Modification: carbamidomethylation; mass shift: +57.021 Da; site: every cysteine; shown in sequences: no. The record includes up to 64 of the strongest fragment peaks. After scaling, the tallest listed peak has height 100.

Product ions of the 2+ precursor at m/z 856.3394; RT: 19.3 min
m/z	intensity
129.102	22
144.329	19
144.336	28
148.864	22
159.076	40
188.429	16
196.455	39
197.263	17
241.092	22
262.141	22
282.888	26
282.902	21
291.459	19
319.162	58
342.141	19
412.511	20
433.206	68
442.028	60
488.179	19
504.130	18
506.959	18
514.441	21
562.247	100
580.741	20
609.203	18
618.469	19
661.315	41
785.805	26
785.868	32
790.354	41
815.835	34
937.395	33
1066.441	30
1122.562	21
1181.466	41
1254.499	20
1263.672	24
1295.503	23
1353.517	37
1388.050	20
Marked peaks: y2 +DK at 262.141; y3 +G at 319.162; y4 +N at 433.206; y5 +E at 562.247; y6 +V at 661.315; y7 +E at 790.354; y8 +M[+15.9949] at 937.395; y9 +E at 1066.441; y10 +D at 1181.466; y11 +N at 1295.503; b2 +TG at 159.076; y1-H2O at 129.102; b4-H2O at 342.141
Candidates, best first:
  TGSNGNDEM[+15.9949]EVENGDK, firm, 99%
Modifications: oxidation on M9
Formula: C64H102N20O33S
Precursor mass error: +0.2 ppm
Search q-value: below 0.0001
Organism: Sparus aurata
Precursor neutral mass: 1710.664 Da
Stretches of unproven order: T1-G2, S3-G5, D15-K16

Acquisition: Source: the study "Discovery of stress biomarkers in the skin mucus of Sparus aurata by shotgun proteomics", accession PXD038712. The biological material was derived from Sparus aurata. Sample conditions: material: skin mucus; treatment: hypoxia. Proteins were cut into peptides with trypsin. Instrument of acquisition: Q Exactive.